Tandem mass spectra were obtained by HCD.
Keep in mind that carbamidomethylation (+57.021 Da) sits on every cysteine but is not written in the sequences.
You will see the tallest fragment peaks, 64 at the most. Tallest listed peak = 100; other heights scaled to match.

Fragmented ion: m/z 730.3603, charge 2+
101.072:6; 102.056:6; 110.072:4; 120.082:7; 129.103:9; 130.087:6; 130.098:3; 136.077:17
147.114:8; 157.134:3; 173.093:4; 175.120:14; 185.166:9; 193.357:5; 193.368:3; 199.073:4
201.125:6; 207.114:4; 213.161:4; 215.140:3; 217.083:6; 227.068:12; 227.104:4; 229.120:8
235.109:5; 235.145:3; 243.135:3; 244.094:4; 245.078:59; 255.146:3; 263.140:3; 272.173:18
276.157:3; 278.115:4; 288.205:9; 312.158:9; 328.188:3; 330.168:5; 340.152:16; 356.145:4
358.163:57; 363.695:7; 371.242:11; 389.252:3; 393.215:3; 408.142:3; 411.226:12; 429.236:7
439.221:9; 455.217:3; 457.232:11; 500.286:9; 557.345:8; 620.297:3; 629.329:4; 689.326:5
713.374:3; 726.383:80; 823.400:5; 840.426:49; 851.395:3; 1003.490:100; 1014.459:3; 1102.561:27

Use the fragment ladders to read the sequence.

Precursor record: m/z 730.3603 | charge 2+ | neutral mass 1458.706 Da.

y series | from C-terminus | start H2O + H+ (19.018):
y1 175.120: +156.102 = R
y2 272.173: +97.053 = P
y3 371.242: +99.069 = V
y4 500.286: +129.044 = perhaps E
y5 629.329: +129.043 = E
y6 726.383: +97.054 = P
y7 840.426: +114.043 = N
y8 1003.490: +163.064 = Y
y9 1102.561: +99.071 = V
Subtracting the last y ion from MH+: 357.15 = an unread stretch

Take a proton (1.007) as the start and read the b series from the N-terminus:
b2 245.078: +244.071 = a gap consistent with D + E, or M(+15.99) + P
b3 358.163: +113.085 = L/I
b4 457.232: +99.069 = V
b5 620.297: +163.065 = Y

Putting the steps together: [244.071]LVYNPE[129.044]VPR. This is not a full sequence. L stands for leucine or isoleucine, which have the same mass.

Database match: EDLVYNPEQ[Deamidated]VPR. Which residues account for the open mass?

- ED: calculated 244.070, observed 244.071
- Q[Deamidated]: calculated 129.043, observed 129.044
The peptide's calculated mass is 1458.699 Da.

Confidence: 0.99
Explained peaks:
y1+: 175.120
y2+: 272.173
y3+: 371.242
y4+: 500.286
y5+: 629.329
y6+: 726.383
y6++: 363.695
y7+: 840.426
y8+: 1003.490
y9+: 1102.561
b2+: 245.078
b3+: 358.163
b4+: 457.232
b5+: 620.297
y2-NH3+: 255.146
y7-NH3+: 823.400
b2-H2O+: 227.068
b3-H2O+: 340.152
b4-H2O+: 439.221
a1+: 102.056
a2+: 217.083
a3+: 330.168
a4+: 429.236
internal LV-CO: 185.166
internal DL-CO: 201.125
internal LV: 213.161
internal PE: 227.104
internal DL: 229.120
internal VY-CO: 235.145
internal VY: 263.140
internal YN: 278.115
internal DLV: 328.188
internal PEQ[Deamidated]: 356.145
internal PEQ[Deamidated]V: 455.217
imm. Y: 136.077